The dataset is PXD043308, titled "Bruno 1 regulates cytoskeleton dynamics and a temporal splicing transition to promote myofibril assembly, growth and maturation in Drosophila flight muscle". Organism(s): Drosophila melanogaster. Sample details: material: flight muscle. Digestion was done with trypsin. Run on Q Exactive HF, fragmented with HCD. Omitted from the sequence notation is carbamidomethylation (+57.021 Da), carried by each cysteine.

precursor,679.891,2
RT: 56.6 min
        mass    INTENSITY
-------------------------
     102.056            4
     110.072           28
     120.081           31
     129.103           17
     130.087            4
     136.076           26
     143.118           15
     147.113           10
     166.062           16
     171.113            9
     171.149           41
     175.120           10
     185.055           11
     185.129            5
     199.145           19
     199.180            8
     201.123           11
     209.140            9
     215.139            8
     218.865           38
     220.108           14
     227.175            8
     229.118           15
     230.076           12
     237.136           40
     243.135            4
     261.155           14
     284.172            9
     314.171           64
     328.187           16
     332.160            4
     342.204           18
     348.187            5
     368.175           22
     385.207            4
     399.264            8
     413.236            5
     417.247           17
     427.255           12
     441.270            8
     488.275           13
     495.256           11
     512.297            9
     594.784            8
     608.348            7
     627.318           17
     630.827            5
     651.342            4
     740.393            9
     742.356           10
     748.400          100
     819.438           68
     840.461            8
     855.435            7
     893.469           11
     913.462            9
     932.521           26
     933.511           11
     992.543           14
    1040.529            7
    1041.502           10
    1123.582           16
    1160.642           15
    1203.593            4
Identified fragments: [(147.11, "y1 +K"), (261.16, "y3 +GG"), (417.25, "y4 +K(fo)"), (651.34, "y6 +YA"), (748.40, "y7 +P"), (819.44, "y8 +A"), (932.52, "y9 +L"), (1160.64, "y11 +DL"), (199.15, "b2 +VV"), (314.17, "b3 +D"), (427.26, "b4 +L"), (129.10, "y1-H2O"), (130.09, "y1-NH3"), (171.15, "a2"), (399.26, "a4"), (185.13, "LA internal"), (199.18, "LL-CO internal"), (201.12, "DL-CO internal"), (227.18, "LL internal"), (229.12, "DL internal"), (328.19, "VDL internal"), (332.16, "APY internal"), (342.20, "DLL internal"), (441.27, "VDLL internal"), (136.08, "imm Y")]
Putative IDs:
#1 VVDLLAPYAK(fo)GGK (confidence 90%)
Matched intensity: 53%
Order not shown by the fragments: Y8-A9